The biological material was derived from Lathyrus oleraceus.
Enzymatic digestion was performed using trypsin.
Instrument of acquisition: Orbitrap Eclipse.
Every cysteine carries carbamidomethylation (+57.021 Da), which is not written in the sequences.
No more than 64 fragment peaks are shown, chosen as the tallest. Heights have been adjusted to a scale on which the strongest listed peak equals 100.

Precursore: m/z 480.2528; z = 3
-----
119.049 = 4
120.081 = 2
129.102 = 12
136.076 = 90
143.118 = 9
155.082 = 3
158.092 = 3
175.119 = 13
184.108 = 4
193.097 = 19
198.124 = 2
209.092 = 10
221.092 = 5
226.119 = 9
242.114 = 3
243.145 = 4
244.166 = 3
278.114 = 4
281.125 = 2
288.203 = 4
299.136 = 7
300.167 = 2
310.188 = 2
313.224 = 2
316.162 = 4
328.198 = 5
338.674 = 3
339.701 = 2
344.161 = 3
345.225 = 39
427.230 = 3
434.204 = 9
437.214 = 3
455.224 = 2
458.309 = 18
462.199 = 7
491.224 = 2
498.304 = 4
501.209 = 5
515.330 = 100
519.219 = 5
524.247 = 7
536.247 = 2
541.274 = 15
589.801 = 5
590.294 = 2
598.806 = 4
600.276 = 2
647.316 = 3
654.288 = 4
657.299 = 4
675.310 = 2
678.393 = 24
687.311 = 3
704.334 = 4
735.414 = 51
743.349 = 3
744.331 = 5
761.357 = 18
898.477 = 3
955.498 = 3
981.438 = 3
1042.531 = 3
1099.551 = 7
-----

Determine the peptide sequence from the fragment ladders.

The precursor's neutral mass is 1437.737 Da, given m/z 480.2528 and charge 3+.

Beginning at water plus a proton (19.018), read the y ions from the C-terminus:
y1 175.119: +156.101 = R
y2 288.203: +113.084 = L/I
y3 345.225: +57.022 = G
y4 458.309: +113.084 = L/I
y5 515.330: +57.021 = G
y6 678.393: +163.063 = Y
y7 735.414: +57.021 = G
y8 898.477: +163.063 = Y
y9 955.498: +57.021 = G
y10 1042.531: +87.033 = S
y11 1099.551: +57.020 = G
Last y ion to MH+: 339.19 = a gap that this step does not resolve

b ladder from the N-terminus, baseline proton = 1.007:
b2 243.145: +242.138 = a mass that would fit E + L/I, or K + N
b(n) 541.274: +298.129 = a gap that this step does not resolve
b(n) 704.334: +163.060 = Y
b(n) 761.357: +57.023 = G
b(n) 981.438: +220.081 = a mass that would fit G + Y

Joining the ladders at b 243.145 and y 1099.551: 97.06 = P

Result: [242.138]PGSGYGYGLGLR, incomplete where a mass is shown. Each L may be isoleucine.

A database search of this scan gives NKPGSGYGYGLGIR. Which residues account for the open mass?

242.138 Da is NK, whose residues add up to 242.138.
Peptide mass: 1437.736 Da (calculated).

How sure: 98%
Assignments: 175.12 [y1 +R], 288.20 [y2 +I], 345.23 [y3 +G], 458.31 [y4 +L], 515.33 [y5 +G], 678.39 [y6 +Y], 339.70 [y6++], 735.41 [y7 +G], 898.48 [y8 +Y], 955.50 [y9 +G], 1042.53 [y10 +S], 1099.55 [y11 +G], 598.81 [y12++ +P], 243.15 [b2 +NK], 541.27 [b6], 704.33 [b7 +Y], 761.36 [b8 +G], 981.44 [b10 +YG], 491.22 [b10++], 158.09 [y1-NH3], 328.20 [y3-NH3], 498.30 [y5-NH3], 589.80 [y12-H2O++], 590.29 [y12-NH3++], 226.12 [b2-NH3], 524.25 [b6-NH3], 687.31 [b7-NH3], 344.16 [b7-NH3++], 743.35 [b8-H2O], 744.33 [b8-NH3], 155.08 [internal-PG], 193.10 [internal-GY-CO], 221.09 [internal-GY], 242.11 [internal-PGS], 278.11 [internal-GYG], 299.14 [internal-PGSG], 462.20 [internal-PGSGY], 519.22 [internal-PGSGYG], 136.08 [immonium Y]